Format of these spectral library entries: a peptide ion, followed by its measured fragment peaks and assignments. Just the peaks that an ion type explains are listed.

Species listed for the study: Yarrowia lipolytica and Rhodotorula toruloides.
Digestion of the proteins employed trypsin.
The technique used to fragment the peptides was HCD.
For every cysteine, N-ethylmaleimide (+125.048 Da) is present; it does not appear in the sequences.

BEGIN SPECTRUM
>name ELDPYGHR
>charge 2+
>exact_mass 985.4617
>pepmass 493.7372
MZ	height	Ion
110.07	2.4	H immonium
136.08	3.6	Y immonium
175.12	8.5	y1+
185.09	2.6	int. DP-CO
213.09	2.6	int. DP
215.14	38.3	a2+
225.12	22.3	b2-H2O+
229.12	1.2	int. LD
243.13	6.2	b2+
266.64	1.5	y4++
312.18	2.4	y2+
315.16	84.7	y5++
340.15	11.1	b3-H2O+
363.67	1.8	y6-H2O++
369.20	24.0	y3+
372.67	17.0	y6++
429.22	1.8	y7++
437.20	4.2	b4-H2O+
484.73	57.9	precursor-H2O++
485.23	3.0	precursor-NH3++
532.26	18.4	y4+
612.29	1.9	y5-NH3+
629.31	100.0	y5+
744.34	37.6	y6+
857.43	1.7	y7+
END SPECTRUM
Posterior probability: 99%

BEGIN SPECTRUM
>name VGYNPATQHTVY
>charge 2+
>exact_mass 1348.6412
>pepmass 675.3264
MZ	height	Ion
136.08	61.2	Y immonium
157.10	6.9	b2+
169.10	7.1	int. PA
173.13	4.0	int. TV-CO
182.08	10.0	y1+
193.10	5.2	int. GY-CO
201.12	5.0	int. TV
221.09	5.1	int. GY
250.12	6.1	int. YN-CO
278.11	24.2	int. YN
281.15	5.1	y2+
320.16	15.6	b3+
335.13	12.5	int. GYN
406.21	8.6	a4+
434.20	25.5	b4+
458.73	13.5	y8++
484.73	3.5	b9++
501.24	4.3	y4-H2O+
506.75	3.8	y9-H2O++
514.23	5.4	b5-NH3+
515.75	6.2	y9++
519.26	11.4	y4+
526.25	7.4	b10-H2O++
526.74	4.2	b10-NH3++
535.26	20.2	b10++
575.78	6.8	b11-H2O++
584.79	9.7	b11++
585.27	5.7	b6-NH3+
636.31	10.7	int. PATQHT
647.32	4.0	y5+
666.32	7.2	precursor-H2O++
748.36	9.9	y6+
819.40	8.1	y7+
831.41	3.3	b8+
898.44	17.1	y8-H2O+
899.42	3.7	y8-NH3+
916.45	100.0	y8+
968.45	4.5	b9+
1012.48	8.8	y9-H2O+
1030.49	24.0	y9+
1052.47	4.1	b10-NH3+
1069.50	9.2	b10+
1193.55	4.2	y10+
1250.58	12.3	y11+
END SPECTRUM
Posterior probability: 99%

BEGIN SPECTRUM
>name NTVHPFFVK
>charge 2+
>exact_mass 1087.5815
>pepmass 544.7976
MZ	height	Ion
110.07	57.7	H immonium
129.10	34.3	y1-H2O+
130.09	34.3	y1-NH3+
147.11	67.4	y1+
188.10	22.6	a2+
198.09	14.6	b2-H2O+
216.10	42.8	b2+
246.18	14.1	y2+
297.16	23.5	b3-H2O+
387.72	19.4	y6++
437.25	20.6	y7++
452.22	26.8	b4+
487.78	14.8	y8++
535.79	20.5	precursor-H2O++
536.28	41.3	precursor-NH3++
540.32	14.7	y4+
637.37	100.0	y5+
774.43	66.3	y6+
843.42	25.4	b7+
873.50	37.9	y7+
942.49	20.1	b8+
END SPECTRUM
Posterior probability: 99%